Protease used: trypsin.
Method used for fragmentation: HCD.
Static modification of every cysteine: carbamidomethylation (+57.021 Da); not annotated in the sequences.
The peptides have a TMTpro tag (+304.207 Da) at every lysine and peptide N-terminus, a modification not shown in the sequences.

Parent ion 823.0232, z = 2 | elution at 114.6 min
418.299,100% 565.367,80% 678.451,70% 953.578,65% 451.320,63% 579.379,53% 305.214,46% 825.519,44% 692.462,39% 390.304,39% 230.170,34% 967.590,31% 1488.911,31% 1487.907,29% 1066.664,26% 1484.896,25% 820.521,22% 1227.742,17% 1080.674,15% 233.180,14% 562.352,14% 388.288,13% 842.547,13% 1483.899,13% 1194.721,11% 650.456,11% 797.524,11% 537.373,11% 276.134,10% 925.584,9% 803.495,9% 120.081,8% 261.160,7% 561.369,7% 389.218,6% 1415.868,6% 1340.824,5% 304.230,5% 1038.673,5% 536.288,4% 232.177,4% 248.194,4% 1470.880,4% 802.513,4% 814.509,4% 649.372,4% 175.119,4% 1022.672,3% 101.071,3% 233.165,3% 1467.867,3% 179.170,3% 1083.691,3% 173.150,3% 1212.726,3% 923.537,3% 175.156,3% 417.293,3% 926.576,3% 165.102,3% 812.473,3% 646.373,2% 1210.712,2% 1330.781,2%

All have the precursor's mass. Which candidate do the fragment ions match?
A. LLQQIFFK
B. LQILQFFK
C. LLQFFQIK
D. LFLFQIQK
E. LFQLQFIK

D

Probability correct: 0.99
Fragment ions:
451.320 y1
579.379 y2
692.462 y3
820.521 y4
967.590 y5
1080.674 y6
1227.742 y7
418.299 b1
565.367 b2
678.451 b3
825.519 b4
953.578 b5
1066.664 b6
1194.721 b7
561.369 y2-H2O
562.352 y2-NH3
802.513 y4-H2O
803.495 y4-NH3
1210.712 y7-NH3
390.304 a1
537.373 a2
650.456 a3
797.524 a4
925.584 a5
1038.673 a6
814.509 precursor-NH3(2+)
233.165 int FL-CO
261.160 int FL
276.134 int FQ
389.218 int LFQ
536.288 int FLFQ
101.071 Imm-Q
120.081 Imm-F
305.214 tag ion